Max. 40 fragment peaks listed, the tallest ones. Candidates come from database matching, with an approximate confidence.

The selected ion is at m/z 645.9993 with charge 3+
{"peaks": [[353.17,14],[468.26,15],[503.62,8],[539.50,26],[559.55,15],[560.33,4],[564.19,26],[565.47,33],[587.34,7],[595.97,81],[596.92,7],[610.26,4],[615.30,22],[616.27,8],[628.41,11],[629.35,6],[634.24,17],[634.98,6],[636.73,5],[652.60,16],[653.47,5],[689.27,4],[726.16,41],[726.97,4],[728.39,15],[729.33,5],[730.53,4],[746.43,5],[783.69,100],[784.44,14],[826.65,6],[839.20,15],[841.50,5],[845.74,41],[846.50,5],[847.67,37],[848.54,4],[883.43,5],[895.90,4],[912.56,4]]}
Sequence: ELQDFILAMEGSVAEKR, almost certain, 99%
Calculated monoisotopic mass: 1934.9772 Da | Backbone bonds with an ion: 6 of 16 | Precursor neutral mass: 1934.976 Da | Stretches of unproven order: E1-L2, A8-G11, S12-R17
Peak annotations:
* 353.17 = b3-H2O
* 468.26 = b4-H2O
* 539.50 = y10²⁺
* 565.47 = y15³⁺
* 595.97 = y11²⁺ or b10²⁺
* 615.30 = b5-H2O or b11-H2O²⁺
* 652.60 = y12²⁺
* 689.27 = y6
* 726.16 = y13²⁺
* 728.39 = b6-H2O or y7-H2O
* 783.69 = y14²⁺
* 841.50 = b7-H2O
* 847.67 = y15²⁺
* 912.56 = b8-H2O

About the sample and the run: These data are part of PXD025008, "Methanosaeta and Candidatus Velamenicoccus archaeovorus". Experimental condition: run type: fraction series; organism: Methanosaeta and Candidatus Velamenicoccus archaeovorus (enrichment culture); material: cells; medium: methanogenic medium with limonene as carbon source; extract: 10 000 S pellet (10kS cells); fraction: gel slice 01. The digest was prepared with trypsin. Instrument: LTQ Orbitrap Velos; fragmentation: CID. Fragments were measured at unit resolution, so match them within 0.5 m/z.